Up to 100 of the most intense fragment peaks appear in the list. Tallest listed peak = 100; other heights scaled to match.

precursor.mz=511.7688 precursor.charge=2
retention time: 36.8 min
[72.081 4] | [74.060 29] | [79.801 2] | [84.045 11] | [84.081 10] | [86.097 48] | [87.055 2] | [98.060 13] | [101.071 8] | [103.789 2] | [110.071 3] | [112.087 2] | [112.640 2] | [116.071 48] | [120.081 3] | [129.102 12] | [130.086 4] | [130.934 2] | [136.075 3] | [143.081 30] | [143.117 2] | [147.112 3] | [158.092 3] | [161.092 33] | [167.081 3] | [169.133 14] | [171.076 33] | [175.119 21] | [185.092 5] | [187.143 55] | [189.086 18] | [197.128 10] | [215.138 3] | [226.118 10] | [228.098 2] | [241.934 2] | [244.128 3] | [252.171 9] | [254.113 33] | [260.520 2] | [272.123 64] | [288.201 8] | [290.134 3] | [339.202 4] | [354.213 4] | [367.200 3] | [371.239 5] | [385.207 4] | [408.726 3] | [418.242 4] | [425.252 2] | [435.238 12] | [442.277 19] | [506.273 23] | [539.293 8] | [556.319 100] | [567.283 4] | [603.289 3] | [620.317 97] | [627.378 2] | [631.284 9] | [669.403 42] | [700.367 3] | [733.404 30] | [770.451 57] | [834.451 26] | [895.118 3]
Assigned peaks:
m/z 175.119: y1 +R
m/z 288.201: y2 +L
m/z 435.238: y3 +M(ox)
m/z 506.273: y4 +A
m/z 620.317: y5 +N
m/z 733.404: y6 +I
m/z 367.200: y6^2+
m/z 834.451: y7 +T
m/z 189.086: b2 +ST
m/z 290.134: b3 +T
m/z 158.092: y1-NH3
m/z 371.239: y3-CH4SO
m/z 442.277: y4-CH4SO
m/z 556.319: y5-CH4SO
m/z 603.289: y5-NH3
m/z 669.403: y6-CH4SO
m/z 770.451: y7-CH4SO
m/z 408.726: y7-H2O^2+
m/z 171.076: b2-H2O
m/z 272.123: b3-H2O
m/z 385.207: b4-H2O
m/z 161.092: a2
m/z 187.143: int(TI-CO)
m/z 197.128: int(TI-H2O)
m/z 215.138: int(TI)
m/z 74.060: immonium T
m/z 86.097: immonium L/I
m/z 87.055: immonium N
m/z 112.087: immonium R-NH3
Sequence: STTINAM(ox)LR
Conf.: 99%
PTMs: oxidation on M7; Monoisotopic mass: 1021.5226 Da; Precursor error: +0.4 ppm; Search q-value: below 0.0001; Observed mass: 1021.523 Da; Residues the ladder does not order: S1-T2

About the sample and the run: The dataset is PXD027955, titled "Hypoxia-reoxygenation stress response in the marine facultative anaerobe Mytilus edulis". Sample origin: Mytilus edulis. Sample details: material: digestive gland mitochondria; extract: phosphoprotein enrichment; treatment: hypoxia-reoxygenation (10 min anoxia, 15 min reoxygenation). The protein sample was treated with trypsin for digestion. MS used: Q Exactive.